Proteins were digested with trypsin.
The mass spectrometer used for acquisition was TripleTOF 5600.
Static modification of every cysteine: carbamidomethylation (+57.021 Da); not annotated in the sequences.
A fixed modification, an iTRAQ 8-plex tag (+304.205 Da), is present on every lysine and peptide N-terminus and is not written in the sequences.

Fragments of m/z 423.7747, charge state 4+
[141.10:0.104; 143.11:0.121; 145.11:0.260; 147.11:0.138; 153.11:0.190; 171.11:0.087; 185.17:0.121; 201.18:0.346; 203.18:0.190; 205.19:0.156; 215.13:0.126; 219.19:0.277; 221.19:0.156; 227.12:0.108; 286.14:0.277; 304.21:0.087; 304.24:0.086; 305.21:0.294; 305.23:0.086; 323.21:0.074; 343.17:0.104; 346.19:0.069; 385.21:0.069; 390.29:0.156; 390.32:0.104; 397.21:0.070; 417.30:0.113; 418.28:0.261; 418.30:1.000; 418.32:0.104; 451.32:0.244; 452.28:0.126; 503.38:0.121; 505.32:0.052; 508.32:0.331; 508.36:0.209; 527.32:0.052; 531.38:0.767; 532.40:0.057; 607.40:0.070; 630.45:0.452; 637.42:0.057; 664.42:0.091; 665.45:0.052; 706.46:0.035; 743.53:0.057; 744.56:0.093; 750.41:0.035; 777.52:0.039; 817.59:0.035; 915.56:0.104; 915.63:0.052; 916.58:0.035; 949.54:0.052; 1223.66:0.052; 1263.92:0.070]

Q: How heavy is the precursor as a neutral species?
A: 1691.070 Da, obtained as 4 × (m/z − 1.00728).

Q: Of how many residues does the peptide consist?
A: Residue count: 11.

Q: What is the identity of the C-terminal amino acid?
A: Lysine (K)

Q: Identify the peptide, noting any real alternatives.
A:
  LLVIGDLGVGK - 0.99

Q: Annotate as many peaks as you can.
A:
451.32: y1
607.40: y3
304.21: y3^2+
664.42: y4
777.52: y5
418.30: b1
531.38: b2
630.45: b3
743.53: b4
503.38: a2
286.14: int IGD
385.21: int VIGD

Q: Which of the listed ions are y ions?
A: y1, y3, y4 and y5.